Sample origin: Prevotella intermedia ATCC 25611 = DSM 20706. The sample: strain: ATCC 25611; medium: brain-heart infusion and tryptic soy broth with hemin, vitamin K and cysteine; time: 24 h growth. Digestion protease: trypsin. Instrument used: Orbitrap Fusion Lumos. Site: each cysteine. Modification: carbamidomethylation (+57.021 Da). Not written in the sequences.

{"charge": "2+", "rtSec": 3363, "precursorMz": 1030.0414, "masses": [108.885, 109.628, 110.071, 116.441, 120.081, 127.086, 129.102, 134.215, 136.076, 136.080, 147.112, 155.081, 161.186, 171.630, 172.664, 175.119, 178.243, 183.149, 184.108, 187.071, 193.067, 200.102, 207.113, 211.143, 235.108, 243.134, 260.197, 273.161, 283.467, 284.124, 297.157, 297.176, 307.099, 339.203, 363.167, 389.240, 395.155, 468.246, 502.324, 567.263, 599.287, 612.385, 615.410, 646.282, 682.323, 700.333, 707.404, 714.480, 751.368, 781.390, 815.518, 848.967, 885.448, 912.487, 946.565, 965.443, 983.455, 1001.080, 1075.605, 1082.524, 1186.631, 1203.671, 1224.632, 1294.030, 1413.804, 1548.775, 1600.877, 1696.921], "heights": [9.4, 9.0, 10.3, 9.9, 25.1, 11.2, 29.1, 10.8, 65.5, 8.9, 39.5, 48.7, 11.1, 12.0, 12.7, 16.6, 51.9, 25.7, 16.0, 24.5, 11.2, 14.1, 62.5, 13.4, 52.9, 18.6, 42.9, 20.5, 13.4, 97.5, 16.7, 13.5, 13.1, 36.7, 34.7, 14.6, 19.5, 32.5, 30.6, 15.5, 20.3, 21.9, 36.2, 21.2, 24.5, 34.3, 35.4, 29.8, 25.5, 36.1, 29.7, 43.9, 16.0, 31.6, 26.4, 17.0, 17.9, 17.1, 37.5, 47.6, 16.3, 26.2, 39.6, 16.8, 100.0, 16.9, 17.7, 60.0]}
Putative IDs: {"YAQPGEPLQEMTVILELK": "99%"}
Mods: none
Formula: C93H151N21O29S
Calculated monoisotopic mass: 2058.0707 Da
Error: -1.2 ppm
Share of listed intensity explained: 65%
Bond coverage: 13 of 17
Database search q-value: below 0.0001
Measured neutral mass: 2058.068 Da
Annotated peaks:
ion	m/z
y1 +K	147.112
y2 +L	260.197
y3 +E	389.240
y4 +L	502.324
y5 +I	615.410
y6 +V	714.480
y7 +T	815.518
y8 +M	946.565
y9 +E	1075.605
y10 +Q	1203.671
y12 +PL	1413.804
y12²⁺	707.404
y15 +PGE	1696.921
y15²⁺	848.967
b2 +YA	235.108
b3 +Q	363.167
b6 +PGE	646.282
y1-H2O	129.102
y10-NH3	1186.631
a2	207.113
internal-PG-CO	127.086
internal-PG	155.081
internal-PL-CO	183.149
internal-GE	187.071
internal-AQ	200.102
internal-PL	211.143
internal-LE	243.134
internal-PGE	284.124
internal-AQP	297.157
internal-PLQ	339.203
internal-EPLQ	468.246
internal-PLQEM	599.287
internal-PLQEMT	700.333
Y immonium	136.076